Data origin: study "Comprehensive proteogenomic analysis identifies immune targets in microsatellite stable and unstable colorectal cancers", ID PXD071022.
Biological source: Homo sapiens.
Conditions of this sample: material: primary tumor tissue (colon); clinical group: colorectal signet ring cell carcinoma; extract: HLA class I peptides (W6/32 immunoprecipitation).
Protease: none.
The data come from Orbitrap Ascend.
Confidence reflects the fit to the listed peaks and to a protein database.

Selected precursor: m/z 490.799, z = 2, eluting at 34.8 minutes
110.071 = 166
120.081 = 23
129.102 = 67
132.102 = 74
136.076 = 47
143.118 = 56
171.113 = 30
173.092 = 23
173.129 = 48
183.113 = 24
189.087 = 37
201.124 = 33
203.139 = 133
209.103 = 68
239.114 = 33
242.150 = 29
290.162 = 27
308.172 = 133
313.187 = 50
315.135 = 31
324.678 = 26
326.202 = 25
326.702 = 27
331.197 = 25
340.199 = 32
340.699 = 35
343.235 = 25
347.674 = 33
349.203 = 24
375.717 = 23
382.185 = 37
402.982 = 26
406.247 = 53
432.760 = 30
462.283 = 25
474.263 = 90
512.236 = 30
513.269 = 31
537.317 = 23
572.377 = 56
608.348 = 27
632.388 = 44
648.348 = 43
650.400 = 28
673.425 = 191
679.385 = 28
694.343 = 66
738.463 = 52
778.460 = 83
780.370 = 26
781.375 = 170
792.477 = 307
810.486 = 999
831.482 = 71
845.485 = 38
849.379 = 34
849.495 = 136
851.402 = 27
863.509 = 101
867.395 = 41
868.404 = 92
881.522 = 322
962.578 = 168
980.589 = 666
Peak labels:
132.102: y1 +L
203.139: y2 +A
331.197: y3 +Q
572.377: y5 +KI
673.425: y6 +T
810.486: y7 +H
881.522: y8 +A
171.113: b2 +VA
308.172: b3 +H
537.317: b5 +TK
650.400: b6 +I
778.460: b7 +Q
849.495: b8 +A
313.187: y3-H2O
792.477: y7-H2O
863.509: y8-H2O
290.162: b3-H2O
632.388: b6-H2O
831.482: b8-H2O
143.118: a2
980.589: precursor
209.103: internal AH
239.114: internal HT
242.150: internal IQ
343.235: internal TKI
110.071: Imm-H
Potential peptides:
  VAHTKIQAL 99%
Formula: C44H77N13O12
Theoretical neutral mass: 979.5815 Da
Explained intensity: 70%
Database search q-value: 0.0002
Protein: TBC1 domain family member 4 (TBC1D4, O60343)
Location: 1222-1230
Organism: Homo sapiens